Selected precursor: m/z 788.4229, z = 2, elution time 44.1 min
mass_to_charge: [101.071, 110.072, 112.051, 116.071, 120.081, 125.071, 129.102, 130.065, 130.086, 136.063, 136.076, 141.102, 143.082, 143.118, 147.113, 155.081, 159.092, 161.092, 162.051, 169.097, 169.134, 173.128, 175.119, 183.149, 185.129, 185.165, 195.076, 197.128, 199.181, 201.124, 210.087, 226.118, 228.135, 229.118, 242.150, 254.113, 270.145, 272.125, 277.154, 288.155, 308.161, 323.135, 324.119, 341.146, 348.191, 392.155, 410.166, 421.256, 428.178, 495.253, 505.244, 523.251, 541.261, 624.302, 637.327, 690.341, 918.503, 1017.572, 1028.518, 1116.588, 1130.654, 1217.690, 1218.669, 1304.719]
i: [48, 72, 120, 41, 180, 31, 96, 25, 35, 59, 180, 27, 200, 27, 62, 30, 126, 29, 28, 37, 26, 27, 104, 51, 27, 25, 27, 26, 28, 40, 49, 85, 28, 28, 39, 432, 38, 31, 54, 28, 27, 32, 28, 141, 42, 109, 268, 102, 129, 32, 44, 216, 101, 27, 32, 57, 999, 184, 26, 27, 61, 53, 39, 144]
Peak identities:
- 175.12: y1 +R
- 421.26: y3 +FV
- 637.33: y5 +TD
- 918.50: y8 +PAL
- 1017.57: y9 +V
- 1130.65: y10 +L
- 1217.69: y11 +S
- 1304.72: y12 +S
- 272.13: b2 +(ac)-TQ
- 254.11: b2-H2O
- 341.15: b3-H2O
- 428.18: b4-H2O
- 541.26: b5-H2O
- 116.07: a1
- 141.10: int PA-CO
- 169.10: int PA
- 169.13: int VP-CO
- 173.13: int SL-CO
- 185.13: int AL
- 197.13: int VP
- 201.12: int SL
- 270.15: int SSL-H2O
- 288.16: int SSL
- 101.07: immonium Q
- 120.08: immonium F
Proposed sequence: (ac)-TQSSLVPALTDFVR
Certainty: confident, 99%
Monoisotopic mass: 1574.8304 Da | Precursor mass error: +0.5 ppm | Explained intensity: 55% | Protein: Protein CutA (CUTA, O60888) | Protein's organism: Homo sapiens

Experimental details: Sampled organism(s): Homo sapiens. Sample details: run type: fraction series; strain: MHCC97H; material: cells; health: hepatocellular carcinoma; method: Q Exactive, data-dependent LC-MS/MS. Fragmentation technique: HCD.